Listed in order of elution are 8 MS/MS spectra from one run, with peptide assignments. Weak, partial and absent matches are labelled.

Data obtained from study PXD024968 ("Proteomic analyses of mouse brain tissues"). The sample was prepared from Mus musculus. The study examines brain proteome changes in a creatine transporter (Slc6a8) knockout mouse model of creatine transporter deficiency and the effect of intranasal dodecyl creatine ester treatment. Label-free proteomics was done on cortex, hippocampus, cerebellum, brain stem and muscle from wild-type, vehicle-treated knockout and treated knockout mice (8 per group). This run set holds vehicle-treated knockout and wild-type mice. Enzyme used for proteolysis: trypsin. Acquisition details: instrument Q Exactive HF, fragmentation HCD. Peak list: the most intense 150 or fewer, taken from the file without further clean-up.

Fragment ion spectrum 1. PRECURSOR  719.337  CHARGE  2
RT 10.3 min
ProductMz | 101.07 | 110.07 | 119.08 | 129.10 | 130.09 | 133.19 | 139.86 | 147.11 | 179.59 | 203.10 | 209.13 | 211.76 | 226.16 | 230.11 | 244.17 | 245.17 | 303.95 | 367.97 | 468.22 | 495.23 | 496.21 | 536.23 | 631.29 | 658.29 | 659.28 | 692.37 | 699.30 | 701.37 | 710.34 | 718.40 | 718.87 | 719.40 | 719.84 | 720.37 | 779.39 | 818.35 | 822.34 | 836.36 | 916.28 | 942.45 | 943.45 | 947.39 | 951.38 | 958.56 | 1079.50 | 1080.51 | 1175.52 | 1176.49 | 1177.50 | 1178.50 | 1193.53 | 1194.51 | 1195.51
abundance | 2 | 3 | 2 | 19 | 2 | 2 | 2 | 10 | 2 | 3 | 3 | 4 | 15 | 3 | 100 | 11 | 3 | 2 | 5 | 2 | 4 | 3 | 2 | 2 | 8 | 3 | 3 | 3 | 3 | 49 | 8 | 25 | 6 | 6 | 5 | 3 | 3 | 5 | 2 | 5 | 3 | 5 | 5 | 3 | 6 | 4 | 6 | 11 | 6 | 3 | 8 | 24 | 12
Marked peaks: 147.11 [y1]; 244.17 [y2]; 779.39 [y6]; 942.45 [y7]; 1079.50 [y8]; 230.11 [b2]; 496.21 [b4]; 659.28 [b5]; 822.34 [b6]; 951.38 [b7]; 1194.51 [b9]; 129.10 [y1-H2O]; 130.09 [y1-NH3]; 226.16 [y2-H2O]; 1176.49 [b9-H2O]; 468.22 [a4]; 631.29 [a5]; 710.34 [prec-H2O++]; 536.23 [internal YEKD]; 101.07 [imm Q]; 110.07 [imm H]; 245.17 [y2 isotope]; 943.45 [y7 isotope]; 1080.51 [y8 isotope]; 1177.50 [b9-H2O isotope]; 1195.51 [b9 isotope]
Rank 1: TQQ[Deamidated]HYYEKDPK, probability 85%; else TQ[Deamidated]QHYYEKDPK, probability 10%
Modified residues: deamidation on Q3; Share of listed intensity explained: 62%

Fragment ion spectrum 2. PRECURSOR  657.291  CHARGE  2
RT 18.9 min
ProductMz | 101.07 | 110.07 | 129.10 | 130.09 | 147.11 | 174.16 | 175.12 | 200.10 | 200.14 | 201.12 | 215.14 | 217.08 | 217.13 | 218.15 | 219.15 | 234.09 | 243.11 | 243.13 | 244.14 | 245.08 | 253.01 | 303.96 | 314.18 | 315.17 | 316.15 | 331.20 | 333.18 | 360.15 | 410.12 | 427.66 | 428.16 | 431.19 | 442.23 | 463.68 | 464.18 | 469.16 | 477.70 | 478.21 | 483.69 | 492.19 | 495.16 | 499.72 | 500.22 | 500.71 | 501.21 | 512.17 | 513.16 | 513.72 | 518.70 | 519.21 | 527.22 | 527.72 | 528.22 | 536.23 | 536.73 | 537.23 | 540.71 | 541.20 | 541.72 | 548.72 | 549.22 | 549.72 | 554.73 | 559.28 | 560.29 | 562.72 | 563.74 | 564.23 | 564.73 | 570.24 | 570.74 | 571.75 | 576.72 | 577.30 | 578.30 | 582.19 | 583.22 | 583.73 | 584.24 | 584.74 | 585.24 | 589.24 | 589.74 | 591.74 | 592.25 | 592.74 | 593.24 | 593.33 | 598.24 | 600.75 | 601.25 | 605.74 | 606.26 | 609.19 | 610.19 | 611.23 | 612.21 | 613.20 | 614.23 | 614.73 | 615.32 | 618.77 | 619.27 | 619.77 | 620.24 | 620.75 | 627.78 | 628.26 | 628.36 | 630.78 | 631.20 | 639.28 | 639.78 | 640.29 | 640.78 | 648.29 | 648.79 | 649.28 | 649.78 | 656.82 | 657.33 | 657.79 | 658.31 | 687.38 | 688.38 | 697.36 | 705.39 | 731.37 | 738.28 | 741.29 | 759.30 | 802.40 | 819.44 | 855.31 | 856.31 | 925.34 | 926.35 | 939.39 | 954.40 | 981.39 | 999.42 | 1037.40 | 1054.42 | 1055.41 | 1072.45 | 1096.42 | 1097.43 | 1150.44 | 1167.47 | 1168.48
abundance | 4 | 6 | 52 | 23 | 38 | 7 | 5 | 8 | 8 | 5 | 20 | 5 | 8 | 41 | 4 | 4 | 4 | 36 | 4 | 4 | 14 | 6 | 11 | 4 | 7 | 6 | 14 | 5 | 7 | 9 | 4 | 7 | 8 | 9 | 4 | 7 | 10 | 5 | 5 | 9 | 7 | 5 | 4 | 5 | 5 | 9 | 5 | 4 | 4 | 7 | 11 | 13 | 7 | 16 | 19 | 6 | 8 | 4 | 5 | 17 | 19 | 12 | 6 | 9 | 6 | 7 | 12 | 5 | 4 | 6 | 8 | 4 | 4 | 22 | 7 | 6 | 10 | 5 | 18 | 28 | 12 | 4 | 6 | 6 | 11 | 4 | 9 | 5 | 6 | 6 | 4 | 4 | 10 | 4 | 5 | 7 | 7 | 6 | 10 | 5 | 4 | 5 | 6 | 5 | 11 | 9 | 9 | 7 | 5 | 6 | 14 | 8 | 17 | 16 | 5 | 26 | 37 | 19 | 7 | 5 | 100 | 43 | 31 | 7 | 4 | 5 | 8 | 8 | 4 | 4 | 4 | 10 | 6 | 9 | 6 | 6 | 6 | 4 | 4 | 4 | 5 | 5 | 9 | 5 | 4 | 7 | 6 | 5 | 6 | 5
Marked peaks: none
Rank 1: unassigned

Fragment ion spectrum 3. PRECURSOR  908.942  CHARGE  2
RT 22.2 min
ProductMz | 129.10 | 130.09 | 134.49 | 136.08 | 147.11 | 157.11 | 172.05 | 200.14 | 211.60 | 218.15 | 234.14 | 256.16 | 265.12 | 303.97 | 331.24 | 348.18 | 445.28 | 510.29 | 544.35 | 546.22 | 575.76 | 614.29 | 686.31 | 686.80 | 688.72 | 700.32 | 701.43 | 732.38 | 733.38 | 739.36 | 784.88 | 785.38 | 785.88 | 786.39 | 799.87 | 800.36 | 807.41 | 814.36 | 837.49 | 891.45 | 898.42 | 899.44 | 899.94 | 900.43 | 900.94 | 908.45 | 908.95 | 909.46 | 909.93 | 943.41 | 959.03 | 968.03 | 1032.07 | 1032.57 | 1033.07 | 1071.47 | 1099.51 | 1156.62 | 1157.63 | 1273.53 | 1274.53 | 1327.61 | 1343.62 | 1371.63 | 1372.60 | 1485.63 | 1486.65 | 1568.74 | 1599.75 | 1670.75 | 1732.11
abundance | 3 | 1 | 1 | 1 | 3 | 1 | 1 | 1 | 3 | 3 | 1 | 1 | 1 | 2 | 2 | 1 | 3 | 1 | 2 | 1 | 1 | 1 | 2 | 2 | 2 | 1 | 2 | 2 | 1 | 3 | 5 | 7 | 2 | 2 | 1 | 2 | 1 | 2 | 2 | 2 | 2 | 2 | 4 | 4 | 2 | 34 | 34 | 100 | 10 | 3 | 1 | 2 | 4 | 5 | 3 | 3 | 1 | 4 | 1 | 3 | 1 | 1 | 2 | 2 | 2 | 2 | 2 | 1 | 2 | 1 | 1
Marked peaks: 147.11 [y1]; 218.15 [y2]; 331.24 [y3]; 445.28 [y4]; 544.35 [y5]; 614.29 [b5]; 814.36 [b7]; 943.41 [b8]; 1071.47 [b9]; 1273.53 [b11]; 1372.60 [b12]; 686.80 [b12++]; 1486.65 [b13]; 1599.75 [b14]; 800.36 [b14++]; 1670.75 [b15]; 129.10 [y1-H2O]; 130.09 [y1-NH3]; 200.14 [y2-H2O]; 899.94 [prec-H2O++]; 900.43 [prec-H2O++ isotope]; 900.94 [prec-H2O++ 2nd isotope]; 1274.53 [b11 isotope]
Rank 1: RQAEEAEEQSN[Deamidated]VNLAK, probability 98%
Modified residues: deamidation on N11; Share of listed intensity explained: 17%

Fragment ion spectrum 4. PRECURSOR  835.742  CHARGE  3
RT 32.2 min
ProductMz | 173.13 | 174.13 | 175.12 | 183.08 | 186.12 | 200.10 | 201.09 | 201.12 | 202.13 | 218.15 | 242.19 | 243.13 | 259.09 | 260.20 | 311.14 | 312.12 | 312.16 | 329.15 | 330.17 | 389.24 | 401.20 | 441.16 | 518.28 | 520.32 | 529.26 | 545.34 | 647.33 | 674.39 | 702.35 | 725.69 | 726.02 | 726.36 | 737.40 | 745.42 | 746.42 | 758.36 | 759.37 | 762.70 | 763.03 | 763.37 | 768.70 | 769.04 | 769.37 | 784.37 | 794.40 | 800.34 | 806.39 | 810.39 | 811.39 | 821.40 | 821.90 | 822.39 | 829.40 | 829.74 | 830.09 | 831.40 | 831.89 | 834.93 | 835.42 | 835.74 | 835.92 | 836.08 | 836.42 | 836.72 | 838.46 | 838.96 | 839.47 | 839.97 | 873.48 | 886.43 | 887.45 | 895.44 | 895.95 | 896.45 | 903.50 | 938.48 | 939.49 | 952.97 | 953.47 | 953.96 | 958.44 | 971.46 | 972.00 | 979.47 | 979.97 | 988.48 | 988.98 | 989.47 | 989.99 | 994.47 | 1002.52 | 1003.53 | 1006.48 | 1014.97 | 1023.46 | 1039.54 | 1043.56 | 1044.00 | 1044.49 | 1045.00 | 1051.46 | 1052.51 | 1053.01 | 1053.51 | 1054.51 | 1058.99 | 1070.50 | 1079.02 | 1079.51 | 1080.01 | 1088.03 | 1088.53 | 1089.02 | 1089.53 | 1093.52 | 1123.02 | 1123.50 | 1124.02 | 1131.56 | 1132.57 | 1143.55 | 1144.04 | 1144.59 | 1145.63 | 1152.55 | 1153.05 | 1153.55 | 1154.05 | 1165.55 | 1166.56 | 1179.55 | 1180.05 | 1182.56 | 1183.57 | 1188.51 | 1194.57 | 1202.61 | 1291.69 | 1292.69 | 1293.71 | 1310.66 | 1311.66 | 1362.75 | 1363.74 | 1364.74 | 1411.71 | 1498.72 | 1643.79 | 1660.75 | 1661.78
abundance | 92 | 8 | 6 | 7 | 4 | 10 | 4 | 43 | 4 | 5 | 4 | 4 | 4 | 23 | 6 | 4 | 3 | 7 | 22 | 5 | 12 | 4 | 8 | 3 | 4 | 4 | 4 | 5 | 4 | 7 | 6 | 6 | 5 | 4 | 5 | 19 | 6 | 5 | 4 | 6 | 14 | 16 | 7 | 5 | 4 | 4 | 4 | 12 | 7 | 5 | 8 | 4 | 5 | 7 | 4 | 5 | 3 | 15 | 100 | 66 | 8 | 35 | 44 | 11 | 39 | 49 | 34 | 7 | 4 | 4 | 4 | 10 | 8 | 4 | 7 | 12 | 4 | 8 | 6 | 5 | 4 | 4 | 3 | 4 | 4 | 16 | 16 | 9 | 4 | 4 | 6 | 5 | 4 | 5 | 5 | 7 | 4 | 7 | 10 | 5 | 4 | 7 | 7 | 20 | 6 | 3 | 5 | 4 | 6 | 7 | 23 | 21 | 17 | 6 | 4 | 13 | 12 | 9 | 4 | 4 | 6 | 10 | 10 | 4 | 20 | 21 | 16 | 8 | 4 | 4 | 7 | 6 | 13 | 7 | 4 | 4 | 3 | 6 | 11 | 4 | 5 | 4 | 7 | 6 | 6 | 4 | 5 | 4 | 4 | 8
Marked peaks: none
Rank 1: unknown

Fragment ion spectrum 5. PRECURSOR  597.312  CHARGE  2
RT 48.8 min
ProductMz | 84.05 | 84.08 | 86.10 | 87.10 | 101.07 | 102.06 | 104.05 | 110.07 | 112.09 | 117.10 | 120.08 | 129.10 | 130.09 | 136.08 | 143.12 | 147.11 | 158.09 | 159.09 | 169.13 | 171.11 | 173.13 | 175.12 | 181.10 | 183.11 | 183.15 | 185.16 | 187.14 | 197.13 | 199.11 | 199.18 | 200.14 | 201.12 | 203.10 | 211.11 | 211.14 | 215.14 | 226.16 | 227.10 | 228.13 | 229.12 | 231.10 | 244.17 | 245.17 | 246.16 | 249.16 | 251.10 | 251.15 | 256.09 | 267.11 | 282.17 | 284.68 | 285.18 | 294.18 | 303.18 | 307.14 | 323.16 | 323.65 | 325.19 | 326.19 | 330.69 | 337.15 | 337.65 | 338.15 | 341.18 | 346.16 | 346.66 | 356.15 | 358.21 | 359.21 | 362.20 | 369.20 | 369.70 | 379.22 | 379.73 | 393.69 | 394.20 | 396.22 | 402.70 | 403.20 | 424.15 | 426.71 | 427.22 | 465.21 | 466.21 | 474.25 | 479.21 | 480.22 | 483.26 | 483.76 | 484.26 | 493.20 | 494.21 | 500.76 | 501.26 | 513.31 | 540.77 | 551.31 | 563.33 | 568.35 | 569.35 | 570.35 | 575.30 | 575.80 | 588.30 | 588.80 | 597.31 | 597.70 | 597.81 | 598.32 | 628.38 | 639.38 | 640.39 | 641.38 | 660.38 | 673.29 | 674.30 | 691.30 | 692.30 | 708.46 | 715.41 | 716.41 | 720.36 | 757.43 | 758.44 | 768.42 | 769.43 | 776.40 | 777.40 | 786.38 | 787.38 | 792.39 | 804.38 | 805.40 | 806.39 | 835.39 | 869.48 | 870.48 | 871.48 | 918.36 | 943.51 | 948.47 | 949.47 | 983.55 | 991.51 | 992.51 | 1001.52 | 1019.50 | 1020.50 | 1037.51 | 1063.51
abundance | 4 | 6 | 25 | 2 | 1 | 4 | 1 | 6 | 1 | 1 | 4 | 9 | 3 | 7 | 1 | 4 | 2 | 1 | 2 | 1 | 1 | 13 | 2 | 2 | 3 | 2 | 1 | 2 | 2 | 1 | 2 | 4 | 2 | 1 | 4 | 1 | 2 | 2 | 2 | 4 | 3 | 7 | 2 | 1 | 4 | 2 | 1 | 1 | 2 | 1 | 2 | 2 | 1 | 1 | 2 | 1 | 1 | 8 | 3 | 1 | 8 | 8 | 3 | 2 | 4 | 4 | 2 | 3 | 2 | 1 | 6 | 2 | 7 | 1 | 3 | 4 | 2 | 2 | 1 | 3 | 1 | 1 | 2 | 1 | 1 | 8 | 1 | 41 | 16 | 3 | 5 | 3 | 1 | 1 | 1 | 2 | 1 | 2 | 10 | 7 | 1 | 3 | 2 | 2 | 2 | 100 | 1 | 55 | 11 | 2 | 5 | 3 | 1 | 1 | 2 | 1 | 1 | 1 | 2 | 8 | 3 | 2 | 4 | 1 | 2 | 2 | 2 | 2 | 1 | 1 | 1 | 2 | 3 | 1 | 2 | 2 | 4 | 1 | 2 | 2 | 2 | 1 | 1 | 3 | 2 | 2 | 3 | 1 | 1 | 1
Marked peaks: 175.12 [y1]; 246.16 [y2]; 628.38 [y6]; 715.41 [y7]; 358.21 [y7++]; 943.51 [y9]; 540.77 [y10++]; 251.10 [b2]; 479.21 [b4]; 948.47 [b9]; 1019.50 [b10]; 158.09 [y1-NH3]; 1063.51 [y10-NH3]; 991.51 [a10]; 588.30 [prec-H2O++]; 588.80 [prec-NH3++]; 597.31 [prec++]; 86.10 [imm L/I]; 112.09 [imm R-NH3]; 87.10 [imm L/I isotope]; 480.22 [b4 isotope]; 597.81 [prec++ isotope]; 598.32 [prec++ 2nd isotope]; 716.41 [y7 isotope]; 949.47 [b9 isotope]; 992.51 [a10 isotope]; 1020.50 [b10 isotope]
Rank 1: LDIDSAPITAR with a sodium ion in place of a proton (+21.982 Da) (unlocalised), probability 90%

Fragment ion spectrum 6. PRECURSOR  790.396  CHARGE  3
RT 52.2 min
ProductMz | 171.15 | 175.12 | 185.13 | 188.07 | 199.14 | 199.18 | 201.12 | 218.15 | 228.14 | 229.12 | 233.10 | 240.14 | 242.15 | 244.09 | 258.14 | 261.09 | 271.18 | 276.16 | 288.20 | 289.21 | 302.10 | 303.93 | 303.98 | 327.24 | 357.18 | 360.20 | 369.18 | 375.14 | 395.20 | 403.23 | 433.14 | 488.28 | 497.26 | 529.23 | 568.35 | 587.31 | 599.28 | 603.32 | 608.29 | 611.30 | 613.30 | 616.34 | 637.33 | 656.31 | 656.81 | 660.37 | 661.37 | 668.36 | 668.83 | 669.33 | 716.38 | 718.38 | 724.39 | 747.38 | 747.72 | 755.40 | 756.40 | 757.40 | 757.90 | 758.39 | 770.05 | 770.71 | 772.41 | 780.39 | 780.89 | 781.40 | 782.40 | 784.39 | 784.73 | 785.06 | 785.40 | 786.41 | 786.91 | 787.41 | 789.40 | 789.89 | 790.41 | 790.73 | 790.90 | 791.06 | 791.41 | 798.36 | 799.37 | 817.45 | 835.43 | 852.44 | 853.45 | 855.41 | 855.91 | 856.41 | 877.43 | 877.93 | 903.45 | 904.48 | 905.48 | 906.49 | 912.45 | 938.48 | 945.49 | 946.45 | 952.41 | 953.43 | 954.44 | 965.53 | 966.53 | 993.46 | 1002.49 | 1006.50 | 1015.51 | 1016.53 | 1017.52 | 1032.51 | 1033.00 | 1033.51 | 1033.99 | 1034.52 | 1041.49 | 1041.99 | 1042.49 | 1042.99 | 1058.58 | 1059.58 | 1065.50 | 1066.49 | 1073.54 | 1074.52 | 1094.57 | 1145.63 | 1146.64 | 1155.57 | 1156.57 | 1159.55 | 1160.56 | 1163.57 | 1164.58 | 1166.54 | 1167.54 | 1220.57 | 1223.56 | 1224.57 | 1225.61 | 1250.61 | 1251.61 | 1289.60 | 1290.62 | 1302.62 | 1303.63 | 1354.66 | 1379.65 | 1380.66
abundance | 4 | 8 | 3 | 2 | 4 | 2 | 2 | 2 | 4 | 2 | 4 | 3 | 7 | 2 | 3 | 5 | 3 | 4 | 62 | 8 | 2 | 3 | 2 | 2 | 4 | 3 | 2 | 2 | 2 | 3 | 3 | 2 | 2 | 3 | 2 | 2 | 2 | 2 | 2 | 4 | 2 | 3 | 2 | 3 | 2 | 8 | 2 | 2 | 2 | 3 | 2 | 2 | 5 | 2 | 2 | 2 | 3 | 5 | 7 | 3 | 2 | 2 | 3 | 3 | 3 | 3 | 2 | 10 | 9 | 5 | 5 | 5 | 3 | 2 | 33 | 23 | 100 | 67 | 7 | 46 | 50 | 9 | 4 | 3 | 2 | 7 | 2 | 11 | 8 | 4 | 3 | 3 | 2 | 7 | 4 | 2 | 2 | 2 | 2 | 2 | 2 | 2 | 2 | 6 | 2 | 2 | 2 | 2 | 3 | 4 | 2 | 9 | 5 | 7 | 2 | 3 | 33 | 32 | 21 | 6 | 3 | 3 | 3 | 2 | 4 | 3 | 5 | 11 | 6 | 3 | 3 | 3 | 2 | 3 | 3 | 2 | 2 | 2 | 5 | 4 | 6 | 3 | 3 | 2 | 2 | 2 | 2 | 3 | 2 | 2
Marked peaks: 175.12 [y1]; 288.20 [y2]; 403.23 [y3]; 660.37 [y5]; 1058.58 [y9]; 587.31 [y10++]; 786.41 [y13++]; 747.38 [y19+++]; 798.36 [b7]; 656.31 [b11++]; 855.41 [b15++]; 1041.49 [b18++]; 271.18 [y2-NH3]; 1156.57 [y10-NH3]; 784.39 [prec-H2O+++]; 289.21 [y2 isotope]; 656.81 [b11++ isotope]; 661.37 [y5 isotope]; 747.72 [y19+++ isotope]; 784.73 [prec-H2O+++ isotope]; 785.06 [prec-H2O+++ 2nd isotope]; 785.40 [prec-H2O+++ 3rd isotope]; 786.91 [y13++ isotope]; 799.37 [b7 isotope]; 855.91 [b15++ isotope]; 856.41 [b15++ 2nd isotope]; 1041.99 [b18++ isotope]; 1042.49 [b18++ 2nd isotope]; 1042.99 [b18++ 3rd isotope]; 1059.58 [y9 isotope]
Rank 1: EAFTVIDQNRDGIIDKEDLR + a sodium ion in place of a proton (+21.982 Da) (site open), probability 40%

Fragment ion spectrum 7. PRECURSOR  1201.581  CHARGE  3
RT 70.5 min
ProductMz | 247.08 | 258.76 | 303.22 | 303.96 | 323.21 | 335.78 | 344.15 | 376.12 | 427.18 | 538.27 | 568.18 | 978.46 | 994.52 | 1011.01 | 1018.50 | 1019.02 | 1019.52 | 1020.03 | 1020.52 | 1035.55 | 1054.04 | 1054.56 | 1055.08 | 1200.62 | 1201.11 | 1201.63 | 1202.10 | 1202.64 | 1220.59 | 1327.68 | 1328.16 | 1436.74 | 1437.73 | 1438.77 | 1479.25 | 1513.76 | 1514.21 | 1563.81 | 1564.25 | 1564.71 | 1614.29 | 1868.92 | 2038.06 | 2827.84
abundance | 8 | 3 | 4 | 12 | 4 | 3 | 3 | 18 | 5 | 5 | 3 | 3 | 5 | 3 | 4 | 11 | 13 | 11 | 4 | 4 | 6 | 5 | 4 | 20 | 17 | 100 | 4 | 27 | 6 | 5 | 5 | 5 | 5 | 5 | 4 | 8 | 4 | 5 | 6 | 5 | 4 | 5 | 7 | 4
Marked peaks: 303.22 [y2]; 1035.55 [y8]; 1436.74 [y13]; 1019.02 [y18++]; 247.08 [b2]; 376.12 [b3]; 1564.71 [b14]; 323.21 [internal PPK]; 344.15 [internal DEV]; 1019.52 [y18++ isotope]; 1020.03 [y18++ 2nd isotope]; 1437.73 [y13 isotope]
Rank 1: MDEVTADSVTLSWEPPKYDGGSSINNYIVEKR at M+2, probability 45%; else MDEVTADSVTLSWEPPKYDGGSSINN[Deamidated]YIVEKR at M+1, probability 5%; else MDEVTADSVTLSWEPPKYDGGSSIN[Deamidated]NYIVEKR at M+1, probability 5%

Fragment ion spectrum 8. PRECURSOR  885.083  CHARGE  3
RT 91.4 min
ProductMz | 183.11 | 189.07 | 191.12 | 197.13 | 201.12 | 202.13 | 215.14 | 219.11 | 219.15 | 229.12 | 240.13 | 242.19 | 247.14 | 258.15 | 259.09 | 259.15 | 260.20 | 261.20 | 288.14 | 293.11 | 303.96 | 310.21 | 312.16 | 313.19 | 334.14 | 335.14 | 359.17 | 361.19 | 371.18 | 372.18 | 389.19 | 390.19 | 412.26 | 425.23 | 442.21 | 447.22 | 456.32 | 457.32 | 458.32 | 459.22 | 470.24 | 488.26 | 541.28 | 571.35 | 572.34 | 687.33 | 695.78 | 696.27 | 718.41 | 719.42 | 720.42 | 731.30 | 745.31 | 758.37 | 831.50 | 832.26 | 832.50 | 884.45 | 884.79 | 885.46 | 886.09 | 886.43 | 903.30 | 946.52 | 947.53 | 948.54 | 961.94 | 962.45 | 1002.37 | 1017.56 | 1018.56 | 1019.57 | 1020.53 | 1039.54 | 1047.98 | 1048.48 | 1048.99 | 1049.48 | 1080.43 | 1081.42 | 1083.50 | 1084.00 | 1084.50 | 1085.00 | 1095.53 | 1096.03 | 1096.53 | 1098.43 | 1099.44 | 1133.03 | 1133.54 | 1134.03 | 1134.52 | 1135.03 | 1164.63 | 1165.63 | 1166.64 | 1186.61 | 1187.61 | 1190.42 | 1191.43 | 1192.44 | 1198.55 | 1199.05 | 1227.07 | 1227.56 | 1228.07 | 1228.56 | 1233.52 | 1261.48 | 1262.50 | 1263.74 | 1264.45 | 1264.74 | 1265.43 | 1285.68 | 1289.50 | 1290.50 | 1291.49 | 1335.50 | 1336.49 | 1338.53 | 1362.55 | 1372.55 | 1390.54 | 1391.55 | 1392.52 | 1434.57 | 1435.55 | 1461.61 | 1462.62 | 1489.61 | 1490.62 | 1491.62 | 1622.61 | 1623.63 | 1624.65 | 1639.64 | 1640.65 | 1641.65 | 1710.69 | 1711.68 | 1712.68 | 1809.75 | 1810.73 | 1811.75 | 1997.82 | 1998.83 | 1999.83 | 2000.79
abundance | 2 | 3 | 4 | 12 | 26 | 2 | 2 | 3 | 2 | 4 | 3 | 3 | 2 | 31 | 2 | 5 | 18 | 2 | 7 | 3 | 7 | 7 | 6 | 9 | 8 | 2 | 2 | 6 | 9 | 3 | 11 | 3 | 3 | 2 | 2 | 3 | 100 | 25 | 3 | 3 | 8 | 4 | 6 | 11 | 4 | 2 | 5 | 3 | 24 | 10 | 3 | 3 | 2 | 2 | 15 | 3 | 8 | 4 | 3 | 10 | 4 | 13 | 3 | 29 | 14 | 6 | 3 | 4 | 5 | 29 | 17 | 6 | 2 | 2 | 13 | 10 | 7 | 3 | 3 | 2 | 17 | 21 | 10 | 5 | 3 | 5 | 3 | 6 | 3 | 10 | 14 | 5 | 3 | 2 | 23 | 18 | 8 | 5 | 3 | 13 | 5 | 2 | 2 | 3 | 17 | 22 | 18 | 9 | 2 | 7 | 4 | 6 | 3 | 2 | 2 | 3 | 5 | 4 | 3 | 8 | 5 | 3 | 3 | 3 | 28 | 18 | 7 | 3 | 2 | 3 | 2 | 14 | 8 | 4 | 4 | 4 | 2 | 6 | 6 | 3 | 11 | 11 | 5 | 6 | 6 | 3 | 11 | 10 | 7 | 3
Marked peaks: 260.20 [y2]; 456.32 [y4]; 571.35 [y5]; 718.41 [y6]; 831.50 [y7]; 946.52 [y8]; 1017.56 [y9]; 1164.63 [y10]; 1047.98 [y18++]; 1083.50 [y19++]; 1133.03 [y20++]; 1198.55 [y21++]; 1227.07 [y22++]; 201.12 [b2]; 258.15 [b3]; 389.19 [b4]; 488.26 [b5]; 1390.54 [b13]; 1489.61 [b14]; 242.19 [y2-H2O]; 183.11 [b2-H2O]; 240.13 [b3-H2O]; 371.18 [b4-H2O]; 470.24 [b5-H2O]; 541.28 [b6-H2O]; 1080.43 [b11-H2O]; 361.19 [a4]; 1362.55 [a13]; 1461.61 [a14]; 189.07 [internal GM]; 191.12 [internal FA-CO]; 197.13 [internal PV]; 219.11 [internal FA]; 219.15 [internal VF-CO]; 229.12 [internal EV]; 247.14 [internal VF]; 288.14 [internal VGM]; 293.11 [internal YE]; 310.21 [internal PVI]; 312.16 [internal DPV]; 334.14 [internal FAD]; 359.17 [internal GMVA]; 447.22 [internal EVFA]; 459.22 [internal FDPV]; 202.13 [b2 isotope]; 259.15 [b3 isotope]; 261.20 [y2 isotope]; 335.14 [internal FAD isotope]; 372.18 [b4-H2O isotope]; 390.19 [b4 isotope]; 457.32 [y4 isotope]; 458.32 [y4 2nd isotope]; 719.42 [y6 isotope]; 720.42 [y6 2nd isotope]; 832.50 [y7 isotope]; 947.53 [y8 isotope]; 948.54 [y8 2nd isotope]; 1018.56 [y9 isotope]; 1019.57 [y9 2nd isotope]; 1048.48 [y18++ isotope]; 1084.00 [y19++ isotope]; 1084.50 [y19++ 2nd isotope]; 1085.00 [y19++ 3rd isotope]; 1133.54 [y20++ isotope]; 1134.03 [y20++ 2nd isotope]; 1165.63 [y10 isotope]; 1166.64 [y10 2nd isotope]; 1199.05 [y21++ isotope]; 1227.56 [y22++ isotope]; 1228.07 [y22++ 2nd isotope]; 1228.56 [y22++ 3rd isotope]; 1391.55 [b13 isotope]; 1462.62 [a14 isotope]; 1490.62 [b14 isotope]; 1491.62 [b14 2nd isotope]
Rank 1: TVGMVAGDEESYEVFADLFDPVIK with a sodium ion in place of a proton (+21.982 Da); the site is not settled, probability 90%